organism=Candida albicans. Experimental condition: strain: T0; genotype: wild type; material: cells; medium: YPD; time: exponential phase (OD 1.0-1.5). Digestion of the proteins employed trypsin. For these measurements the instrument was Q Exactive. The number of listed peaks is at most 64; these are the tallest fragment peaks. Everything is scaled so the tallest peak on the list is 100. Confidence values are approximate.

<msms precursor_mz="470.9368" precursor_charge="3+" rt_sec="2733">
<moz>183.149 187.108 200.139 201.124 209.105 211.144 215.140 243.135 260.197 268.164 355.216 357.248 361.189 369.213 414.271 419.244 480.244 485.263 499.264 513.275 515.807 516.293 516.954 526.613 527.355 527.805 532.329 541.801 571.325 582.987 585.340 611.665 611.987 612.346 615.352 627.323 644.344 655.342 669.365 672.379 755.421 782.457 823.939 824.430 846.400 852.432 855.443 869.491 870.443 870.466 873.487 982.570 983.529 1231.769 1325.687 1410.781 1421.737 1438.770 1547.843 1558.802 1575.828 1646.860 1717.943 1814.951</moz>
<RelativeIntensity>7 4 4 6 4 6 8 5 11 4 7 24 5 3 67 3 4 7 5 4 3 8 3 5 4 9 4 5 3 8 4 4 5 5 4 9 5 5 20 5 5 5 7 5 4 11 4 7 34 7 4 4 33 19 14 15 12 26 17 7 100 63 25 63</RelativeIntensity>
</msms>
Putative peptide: LESVLSIGIAGSHK
Conf.: 0.90
Modified residues: none; Theoretical neutral mass: 1409.7878 Da; Bonds covered: 7 of 13; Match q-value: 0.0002; Neutral mass: 1409.789 Da; Residues the ladder does not order: L1-E2, S3-V4, A10-K14
Peak assignments: y7 669.365, a2 215.140, y9 869.491, y8 782.457, b2 243.135, y6 612.346, y5 499.264, y10 982.570